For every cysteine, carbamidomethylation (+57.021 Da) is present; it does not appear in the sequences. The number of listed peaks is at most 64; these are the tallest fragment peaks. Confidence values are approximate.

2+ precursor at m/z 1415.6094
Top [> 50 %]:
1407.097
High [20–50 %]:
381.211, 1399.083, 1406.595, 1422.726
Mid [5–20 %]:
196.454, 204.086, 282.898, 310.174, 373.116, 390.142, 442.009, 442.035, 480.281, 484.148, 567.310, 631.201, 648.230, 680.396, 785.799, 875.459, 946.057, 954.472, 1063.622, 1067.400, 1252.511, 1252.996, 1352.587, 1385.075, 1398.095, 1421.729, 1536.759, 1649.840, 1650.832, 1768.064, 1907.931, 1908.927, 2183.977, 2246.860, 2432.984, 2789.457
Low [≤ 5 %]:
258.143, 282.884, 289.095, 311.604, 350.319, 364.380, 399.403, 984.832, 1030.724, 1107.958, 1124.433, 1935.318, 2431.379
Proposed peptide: QCTEECDEELDNEDRNLLSVAYK, near certain
Modifications: only the fixed ones
Explained intensity: 65%
Observed mass: 2829.204 Da
Order not shown by the fragments: Q1-C2, C6-D7, N12-D14, R15-L17, Y22-K23
What each peak is: 258.143: int SVA, 289.095: b2, 310.174: y2, 373.116: b3-NH3, 381.211: y3, 390.142: b3, 480.281: y4, 567.310: y5, 631.201: b5-NH3, 648.230: b5, 680.396: y6, 954.472: y16++, 1063.622: y9, 1067.400: b17-NH3++, 1252.511: b21-NH3++, 1406.595: parent-H2O++, 1407.097: parent-NH3++, 1421.729: y12, 1422.726: y12 isotope, 1536.759: y13, 1649.840: y14, 1650.832: y14 isotope, 1907.931: y16, 1908.927: y16 isotope, 2246.860: b18-NH3, 2432.984: b20-NH3

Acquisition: Derived from Sparus aurata. The digest was prepared with trypsin. These spectra were measured on Q Exactive.